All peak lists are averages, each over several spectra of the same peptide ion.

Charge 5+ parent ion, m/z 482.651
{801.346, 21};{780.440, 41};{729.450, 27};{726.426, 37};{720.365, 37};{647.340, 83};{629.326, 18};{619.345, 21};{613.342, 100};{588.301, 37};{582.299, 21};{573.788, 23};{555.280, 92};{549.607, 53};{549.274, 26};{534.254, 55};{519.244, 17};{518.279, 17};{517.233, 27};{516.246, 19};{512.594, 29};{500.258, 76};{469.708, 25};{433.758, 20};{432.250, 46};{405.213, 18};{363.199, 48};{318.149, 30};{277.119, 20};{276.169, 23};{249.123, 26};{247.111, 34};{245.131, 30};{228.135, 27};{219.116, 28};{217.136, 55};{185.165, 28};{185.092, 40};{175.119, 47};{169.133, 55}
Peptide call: KFEELVQTRN[Deamidated]QGDHLLHSTR, high, 99%
Elemental formula: C103H165N33O34
Calculated mass: 2408.2197 Da
Share of listed intensity explained: 60%
Backbone bonds with an ion: 13 of 19
Protein's organism: Escherichia coli
Annotation:
m/z 175.119: y1
m/z 363.199: y3
m/z 500.258: y4
m/z 613.342: y5
m/z 726.426: y6
m/z 432.250: y7(2+)
m/z 582.299: y10(2+)
m/z 512.594: y13(3+)
m/z 555.280: y14(3+)
m/z 588.301: y15(3+)
m/z 276.169: b2
m/z 405.213: b3
m/z 534.254: b4
m/z 647.340: b5
m/z 573.788: y10-NH3(2+)
m/z 517.233: b4-NH3
m/z 629.326: b5-H2O
m/z 619.345: a5
m/z 228.135: internal VQ
m/z 249.123: internal FE-CO
m/z 277.119: internal FE
m/z 519.244: internal FEEL

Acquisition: Species: Escherichia coli. Fragmented by HCD.